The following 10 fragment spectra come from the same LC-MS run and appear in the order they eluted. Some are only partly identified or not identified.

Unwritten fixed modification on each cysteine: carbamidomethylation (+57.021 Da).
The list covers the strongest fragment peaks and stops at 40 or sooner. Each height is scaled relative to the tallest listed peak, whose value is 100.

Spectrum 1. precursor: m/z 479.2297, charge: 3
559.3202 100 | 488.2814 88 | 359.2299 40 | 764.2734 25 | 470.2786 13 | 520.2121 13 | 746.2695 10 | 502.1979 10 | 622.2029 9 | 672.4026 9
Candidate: AAM[+15.9949]TEEDLAELAR
Estimated confidence: 0.90
Formula: C58H98N16O24S
Annotated peaks: y4 at 488.2814 | y5 at 559.3202 | y6 at 672.4026 | b5 at 520.2121 | b7 at 764.2734 | y4-H2O at 470.2786 | b5-H2O at 502.1979 | b7-H2O at 746.2695

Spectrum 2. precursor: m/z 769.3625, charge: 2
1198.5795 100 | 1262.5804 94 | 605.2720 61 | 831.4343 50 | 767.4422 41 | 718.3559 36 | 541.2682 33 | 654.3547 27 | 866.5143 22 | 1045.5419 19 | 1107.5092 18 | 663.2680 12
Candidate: FQGCDVILGPEM[+15.9949]R
Estimated confidence: 0.90
Formula: C65H104N18O21S2
Annotated peaks: y5 at 605.2720 | y6 at 718.3559 | y7 at 831.4343 | y9 at 1045.5419 | y11 at 1262.5804 | y6-CH4SO at 654.3547 | y7-CH4SO at 767.4422 | y8-CH4SO at 866.5143 | b11-H2O at 1198.5795

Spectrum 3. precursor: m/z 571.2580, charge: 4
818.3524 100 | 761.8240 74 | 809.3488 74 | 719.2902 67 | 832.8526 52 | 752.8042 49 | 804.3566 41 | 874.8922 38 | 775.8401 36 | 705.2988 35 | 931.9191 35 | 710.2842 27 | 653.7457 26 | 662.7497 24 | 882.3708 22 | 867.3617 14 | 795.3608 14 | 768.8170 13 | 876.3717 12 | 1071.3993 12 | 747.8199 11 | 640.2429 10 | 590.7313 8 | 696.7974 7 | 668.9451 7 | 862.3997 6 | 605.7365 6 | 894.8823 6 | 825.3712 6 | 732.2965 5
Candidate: none found

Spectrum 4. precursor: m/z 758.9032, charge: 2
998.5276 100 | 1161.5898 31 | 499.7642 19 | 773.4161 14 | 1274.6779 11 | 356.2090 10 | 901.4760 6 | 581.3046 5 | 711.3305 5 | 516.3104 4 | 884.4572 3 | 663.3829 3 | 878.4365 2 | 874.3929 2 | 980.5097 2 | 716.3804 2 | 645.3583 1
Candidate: EIIYPQGAEIDIR
Estimated confidence: 0.99
Formula: C68H109N17O22
Annotated peaks: y4 at 516.3104 | y5 at 645.3583 | y7 at 773.4161 | y8 at 901.4760 | y9 at 998.5276 | y9(2+) at 499.7642 | y10 at 1161.5898 | y10(2+) at 581.3046 | y11 at 1274.6779 | y8-NH3 at 884.4572 | y9-H2O at 980.5097

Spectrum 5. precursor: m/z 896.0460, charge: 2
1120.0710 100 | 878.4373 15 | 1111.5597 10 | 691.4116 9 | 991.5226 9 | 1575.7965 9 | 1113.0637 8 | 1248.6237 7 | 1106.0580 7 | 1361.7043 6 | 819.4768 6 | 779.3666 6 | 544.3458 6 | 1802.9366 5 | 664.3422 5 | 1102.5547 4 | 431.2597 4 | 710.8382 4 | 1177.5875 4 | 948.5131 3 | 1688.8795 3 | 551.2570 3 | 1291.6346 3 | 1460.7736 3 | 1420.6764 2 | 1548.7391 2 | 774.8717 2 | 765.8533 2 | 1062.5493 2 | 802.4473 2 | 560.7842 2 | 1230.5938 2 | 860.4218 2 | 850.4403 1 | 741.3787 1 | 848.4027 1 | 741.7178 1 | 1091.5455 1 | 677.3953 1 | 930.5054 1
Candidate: VLKIVVDVSFFIGNLK
Estimated confidence: 0.60
Annotated peaks: y4 at 431.2597 | y5 at 544.3458 | y6 at 691.4116

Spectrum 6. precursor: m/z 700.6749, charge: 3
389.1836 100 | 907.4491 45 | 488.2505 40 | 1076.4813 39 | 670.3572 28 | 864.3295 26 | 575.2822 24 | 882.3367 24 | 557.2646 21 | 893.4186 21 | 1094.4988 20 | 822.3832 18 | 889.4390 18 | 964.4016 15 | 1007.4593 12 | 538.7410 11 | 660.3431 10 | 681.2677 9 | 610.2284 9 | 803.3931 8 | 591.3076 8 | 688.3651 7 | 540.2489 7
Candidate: unassigned

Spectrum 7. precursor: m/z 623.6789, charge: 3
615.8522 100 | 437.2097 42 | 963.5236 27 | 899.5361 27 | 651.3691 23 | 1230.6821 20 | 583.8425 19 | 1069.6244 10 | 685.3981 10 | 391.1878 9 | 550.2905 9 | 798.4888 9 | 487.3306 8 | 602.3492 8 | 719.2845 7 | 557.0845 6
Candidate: EPLDIAPGITLM[+15.9949]DALKR
Estimated confidence: 0.90
Formula: C82H141N21O26S
Annotated peaks: y4 at 487.3306 | y8 at 963.5236 | y11 at 1230.6821 | y11(2+) at 615.8522 | y12(2+) at 651.3691 | y6-CH4SO at 685.3981 | y10-CH4SO at 1069.6244 | y11-CH4SO(2+) at 583.8425 | b4-H2O at 437.2097 | b5-H2O at 550.2905

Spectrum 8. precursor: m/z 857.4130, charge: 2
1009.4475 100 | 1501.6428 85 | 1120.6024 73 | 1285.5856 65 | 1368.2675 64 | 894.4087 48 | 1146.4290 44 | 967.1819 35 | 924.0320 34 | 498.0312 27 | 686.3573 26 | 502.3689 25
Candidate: VLSEYLDMFDASPAR
Estimated confidence: 0.90
Formula: C76H116N18O25S
Annotated peaks: y8 at 894.4087 | y9 at 1009.4475 | y11 at 1285.5856 | y13 at 1501.6428

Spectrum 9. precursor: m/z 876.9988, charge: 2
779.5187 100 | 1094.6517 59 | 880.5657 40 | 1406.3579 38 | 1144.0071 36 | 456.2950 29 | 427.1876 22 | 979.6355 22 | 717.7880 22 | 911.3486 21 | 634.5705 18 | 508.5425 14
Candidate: FLSPDVDVTPIIPALR
Estimated confidence: 0.90
Formula: C82H133N19O23
Annotated peaks: y4 at 456.2950 | y7 at 779.5187 | y8 at 880.5657 | y9 at 979.6355 | internal PDVD at 427.1876

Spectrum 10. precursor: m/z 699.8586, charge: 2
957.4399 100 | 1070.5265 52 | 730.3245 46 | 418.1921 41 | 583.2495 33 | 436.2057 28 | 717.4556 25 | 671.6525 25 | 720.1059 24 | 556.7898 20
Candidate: GLSALNLFFECK
Estimated confidence: 0.90
Formula: C64H99N15O18S
Annotated peaks: y4 at 583.2495 | y5 at 730.3245 | y7 at 957.4399 | y8 at 1070.5265

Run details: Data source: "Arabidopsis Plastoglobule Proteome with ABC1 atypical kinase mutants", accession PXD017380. The biological material was derived from Arabidopsis thaliana. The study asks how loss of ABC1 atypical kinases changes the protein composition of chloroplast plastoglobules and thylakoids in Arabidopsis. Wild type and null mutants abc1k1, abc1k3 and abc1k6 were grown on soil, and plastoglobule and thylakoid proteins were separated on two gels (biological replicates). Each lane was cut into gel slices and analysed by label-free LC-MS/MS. Recorded for this sample: strain: Col-0; time: 2.5 weeks growth; medium: soil, 16 hour photoperiod. The proteins had been digested by trypsin. Run on Q Exactive.